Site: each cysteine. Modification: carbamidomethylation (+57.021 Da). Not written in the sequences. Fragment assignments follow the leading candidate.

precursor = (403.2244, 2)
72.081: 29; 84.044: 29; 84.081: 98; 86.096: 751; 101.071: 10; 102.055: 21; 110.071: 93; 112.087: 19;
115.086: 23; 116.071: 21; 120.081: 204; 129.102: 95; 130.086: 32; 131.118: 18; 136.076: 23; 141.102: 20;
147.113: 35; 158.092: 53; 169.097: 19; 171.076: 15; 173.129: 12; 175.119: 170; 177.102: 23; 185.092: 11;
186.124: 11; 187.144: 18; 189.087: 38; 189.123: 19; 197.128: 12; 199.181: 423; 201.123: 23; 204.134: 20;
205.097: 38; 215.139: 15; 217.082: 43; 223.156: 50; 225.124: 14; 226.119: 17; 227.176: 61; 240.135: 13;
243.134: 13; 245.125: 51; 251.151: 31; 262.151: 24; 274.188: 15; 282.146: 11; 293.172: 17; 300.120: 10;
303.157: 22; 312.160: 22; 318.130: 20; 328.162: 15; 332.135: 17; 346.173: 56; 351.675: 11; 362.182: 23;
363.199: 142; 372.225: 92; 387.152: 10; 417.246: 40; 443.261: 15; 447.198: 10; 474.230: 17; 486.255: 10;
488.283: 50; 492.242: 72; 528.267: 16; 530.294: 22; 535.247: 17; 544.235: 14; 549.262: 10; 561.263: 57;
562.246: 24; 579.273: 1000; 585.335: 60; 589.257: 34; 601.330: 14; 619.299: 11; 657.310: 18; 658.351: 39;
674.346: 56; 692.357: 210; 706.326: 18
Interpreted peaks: 175.119: y1+ +R, 262.151: y2+ +S, 363.199: y3+ +T, 492.242: y4+ +E, 579.273: y5+ +S, 692.357: y6+ +L, 227.176: b2+ +LL, 158.092: y1-NH3+, 245.125: y2-NH3+, 346.173: y3-NH3+, 474.230: y4-H2O+, 561.263: y5-H2O+, 562.246: y5-NH3+, 674.346: y6-H2O+, 199.181: a2+, 171.076: internal TS-H2O, 173.129: internal LS-CO, 189.087: internal TS, 201.123: internal LS, 217.082: internal SE, 300.120: internal SET-H2O, 318.130: internal SET, 84.044: immonium E-H2O, 86.096: immonium L/I, 102.055: immonium E, 112.087: immonium R-NH3
Call: LLSETSR
P(correct): 99%
Mods: none; Molecular formula: C33H60N10O13; Theoretical neutral mass: 804.4341 Da; Precursor error: +0.1 ppm; Matched intensity: 67%; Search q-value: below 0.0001; From protein: Enoyl-[acyl-carrier-protein] reductase [NADH], chloroplastic (KIW84_034698, A0A9D4Y040); Neutral mass: 804.434 Da; Order taken from the database: none
Looks chimeric with: FGASAPAGK, charge 2, m/z 403.21; its peaks: 147.113: y1+, 204.134: y2+, 205.097: b2+, 372.225: y4+, 443.261: y5+, 530.294: y6+, 601.330: y7+, 658.351: y8+

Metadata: Species of origin: Lathyrus oleraceus. Sample details: material: chloroplast membrane fraction; extract: sucrose gradient membrane fraction, in-gel tryptic digest. The peptides result from digestion with trypsin. Spectra were acquired on Orbitrap Eclipse.